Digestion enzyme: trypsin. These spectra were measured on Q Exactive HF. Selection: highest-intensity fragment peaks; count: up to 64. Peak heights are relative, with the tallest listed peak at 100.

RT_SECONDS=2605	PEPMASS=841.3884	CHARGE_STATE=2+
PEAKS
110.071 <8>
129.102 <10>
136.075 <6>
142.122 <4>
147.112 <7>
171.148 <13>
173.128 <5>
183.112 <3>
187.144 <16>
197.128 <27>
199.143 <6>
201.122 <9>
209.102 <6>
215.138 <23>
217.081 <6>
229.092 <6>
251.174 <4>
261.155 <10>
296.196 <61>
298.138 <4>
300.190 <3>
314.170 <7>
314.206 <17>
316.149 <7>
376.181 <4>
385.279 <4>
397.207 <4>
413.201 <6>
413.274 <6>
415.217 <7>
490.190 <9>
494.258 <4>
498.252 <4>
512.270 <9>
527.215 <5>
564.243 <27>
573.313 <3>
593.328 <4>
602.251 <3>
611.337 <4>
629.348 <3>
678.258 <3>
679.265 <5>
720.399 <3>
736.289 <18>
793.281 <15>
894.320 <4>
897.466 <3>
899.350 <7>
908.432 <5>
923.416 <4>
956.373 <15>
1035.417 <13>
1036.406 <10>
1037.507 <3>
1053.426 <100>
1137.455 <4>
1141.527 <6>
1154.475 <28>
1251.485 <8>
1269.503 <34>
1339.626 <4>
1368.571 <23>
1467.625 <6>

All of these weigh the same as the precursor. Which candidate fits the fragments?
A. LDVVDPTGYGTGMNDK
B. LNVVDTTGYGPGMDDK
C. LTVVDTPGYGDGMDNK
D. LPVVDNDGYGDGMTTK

Option C, LTVVDTPGYGDGMDNK.

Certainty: 0.99
Fragment ions: 1053.43 -> y10; 296.20 -> b3-18; 1269.50 -> y12; 1154.48 -> y11; 197.13 -> b2-18; 564.24 -> y5; 215.14 -> b2; 1368.57 -> y13; 736.29 -> y7; 314.21 -> b3; 187.14 -> a2; 956.37 -> y9; 171.15 -> VV-28 internal; 1035.42 -> y10-18; 1036.41 -> y10-17; 129.10 -> y1-18; 261.16 -> y2; 201.12 -> TV internal; 490.19 -> y4-17; 1251.49 -> y12-18; 899.35 -> y8; 314.17 -> VVD internal; 415.22 -> TVVD internal; 147.11 -> y1; 316.15 -> VDT internal; 136.08 -> Y immonium; 199.14 -> VV internal; 217.08 -> DT internal; 413.27 -> b4; 1467.63 -> y14; 413.20 -> VDTP internal; 173.13 -> TV-28 internal; 679.27 -> y6; 527.22 -> y10^2; 376.18 -> y3; 385.28 -> a4; 611.34 -> b6-18; 1137.46 -> y11-17; 298.14 -> VDT-18 internal; 300.19 -> TVV internal; 629.35 -> b6; 183.11 -> TV-18 internal